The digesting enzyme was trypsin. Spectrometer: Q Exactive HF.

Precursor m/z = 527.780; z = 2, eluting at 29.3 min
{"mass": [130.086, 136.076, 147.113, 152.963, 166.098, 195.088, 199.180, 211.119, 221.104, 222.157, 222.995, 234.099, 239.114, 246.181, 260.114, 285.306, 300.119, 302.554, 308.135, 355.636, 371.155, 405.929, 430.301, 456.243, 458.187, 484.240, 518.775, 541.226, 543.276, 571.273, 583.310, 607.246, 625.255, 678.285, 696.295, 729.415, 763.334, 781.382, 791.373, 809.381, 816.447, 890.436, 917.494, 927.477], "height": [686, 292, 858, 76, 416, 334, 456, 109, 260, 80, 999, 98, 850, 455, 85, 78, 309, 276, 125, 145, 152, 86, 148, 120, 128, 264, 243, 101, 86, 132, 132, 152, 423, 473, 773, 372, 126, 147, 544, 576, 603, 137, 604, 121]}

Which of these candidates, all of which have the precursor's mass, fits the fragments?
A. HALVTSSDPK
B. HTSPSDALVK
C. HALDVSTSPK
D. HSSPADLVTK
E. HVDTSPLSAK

B - HTSPSDALVK. Matches (b and y ions) = 2 for A, 10 for B, 2 for C, 2 for D and 2 for E.

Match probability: 99%
Matched peaks: {"y1": 147.113, "y2": 246.181, "y4": 430.301, "y7": 729.415, "y8": 816.447, "y9": 917.494, "b2": 239.114, "b6": 625.255, "b7": 696.295, "b8": 809.381, "y1-NH3": 130.086, "b2-H2O": 221.104, "b3-H2O": 308.135, "b6-H2O": 607.246, "b7-H2O": 678.285, "b8-H2O": 791.373, "b9-H2O": 890.436, "a2": 211.119, "a8": 781.382, "precursor-H2O²⁺": 518.775, "internal PSD": 300.119, "internal PSDA": 371.155, "internal PSDAL": 484.240, "internal PSDALV": 583.310}